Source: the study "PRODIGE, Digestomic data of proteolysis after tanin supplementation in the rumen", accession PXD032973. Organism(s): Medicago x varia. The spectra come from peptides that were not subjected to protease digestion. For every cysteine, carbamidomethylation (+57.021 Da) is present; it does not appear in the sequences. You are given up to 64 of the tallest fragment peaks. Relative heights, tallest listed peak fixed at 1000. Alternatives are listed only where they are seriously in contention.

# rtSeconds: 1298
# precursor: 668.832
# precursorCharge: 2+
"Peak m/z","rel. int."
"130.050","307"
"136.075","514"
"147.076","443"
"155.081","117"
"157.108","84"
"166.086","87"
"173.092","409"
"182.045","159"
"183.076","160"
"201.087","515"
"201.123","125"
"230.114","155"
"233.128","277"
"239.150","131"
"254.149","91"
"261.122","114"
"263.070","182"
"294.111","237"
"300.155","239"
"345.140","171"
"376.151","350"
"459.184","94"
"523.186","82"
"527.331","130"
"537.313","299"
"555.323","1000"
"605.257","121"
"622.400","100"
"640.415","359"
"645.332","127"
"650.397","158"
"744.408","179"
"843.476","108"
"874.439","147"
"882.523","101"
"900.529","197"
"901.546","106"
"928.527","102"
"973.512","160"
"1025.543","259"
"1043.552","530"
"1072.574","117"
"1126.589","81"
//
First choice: EAVVRIPYDM[Oxidation]Q [99%]
Chemical formula: C58H93N15O19S
Theoretical neutral mass: 1335.6493 Da
Bond coverage: 6 of 10
Measured neutral mass: 1335.649 Da
Fragment annotation:
y1-NH3 130.050
immonium Y 136.075
y1 147.076
a2 173.092
b2-H2O 183.076
b2 201.087
y2-CH4SO 230.114
int PY-CO 233.128
int PY 261.122
int DM[Oxidation] 263.070
y2 294.111
b3 300.155
y3-CH4SO 345.140
int PYD 376.151
int PYDM[Oxidation] 523.186
a5 527.331
b5-H2O 537.313
b5 555.323
y5-CH4SO 605.257
b6-H2O 650.397
y7-CH4SO 874.439
a8 900.529
b8 928.527
y8-CH4SO 973.512
b9-H2O 1025.543
b9 1043.552
y9-CH4SO 1072.574
b10-CH4SO 1126.589